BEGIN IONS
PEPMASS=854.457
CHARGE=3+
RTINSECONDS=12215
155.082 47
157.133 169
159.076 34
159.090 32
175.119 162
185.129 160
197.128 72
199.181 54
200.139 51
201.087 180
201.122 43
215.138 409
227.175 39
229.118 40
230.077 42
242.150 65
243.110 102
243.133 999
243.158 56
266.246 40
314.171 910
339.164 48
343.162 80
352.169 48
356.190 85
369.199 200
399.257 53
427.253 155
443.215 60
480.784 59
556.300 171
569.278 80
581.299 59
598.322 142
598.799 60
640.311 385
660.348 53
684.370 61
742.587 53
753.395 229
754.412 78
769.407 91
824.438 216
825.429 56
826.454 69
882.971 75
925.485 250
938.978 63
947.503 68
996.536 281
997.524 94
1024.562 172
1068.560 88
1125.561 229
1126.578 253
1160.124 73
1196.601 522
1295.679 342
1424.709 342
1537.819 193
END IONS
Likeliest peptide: IEALELQNLLEVAEATAIAAEH[Carbamidomethyl]R
Confidence: fairly high, 90%
Modifications: carbamidomethylation on H22 | Chemical formula: C111H185N31O38 | Matched intensity: 82% | Protein's organism: Pseudomonas aeruginosa | Precursor neutral mass: 2560.349 Da
Fragment assignments:
b2 243.133
b3 314.171
y11 1196.601
a2 215.138
y5 640.311
y13 1424.709
y12 1295.679
y9 996.536
y8 925.485
y10 1125.561
y6 753.395
y7 824.438
y2 369.199
y14 1537.819
int(EA) 201.087
b9 1024.562
b5 556.300
int(AL-CO) 157.133
y1 175.119
int(AL) 185.129
b4 427.253
int(QN) 243.110
y14^2+ 769.407
int(LQN) 356.190
y4 569.278
y16^2+ 882.971
y21^2+ 1160.124
int(LQ) 242.150
int(EALE) 443.215
y11^2+ 598.799
int(LL-CO) 199.181
a4 399.257
y2-NH3 352.169
int(EV-CO) 201.122
int(EV) 229.118
int(LL) 227.175

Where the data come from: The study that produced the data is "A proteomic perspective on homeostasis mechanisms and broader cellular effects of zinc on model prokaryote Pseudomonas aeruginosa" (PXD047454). organism=Pseudomonas aeruginosa PAO1. Recorded for this sample: material: cells; medium: M9 minimal medium; time: 16 h (mid-log phase). Cleaved with trypsin. Which instrument? Q Exactive.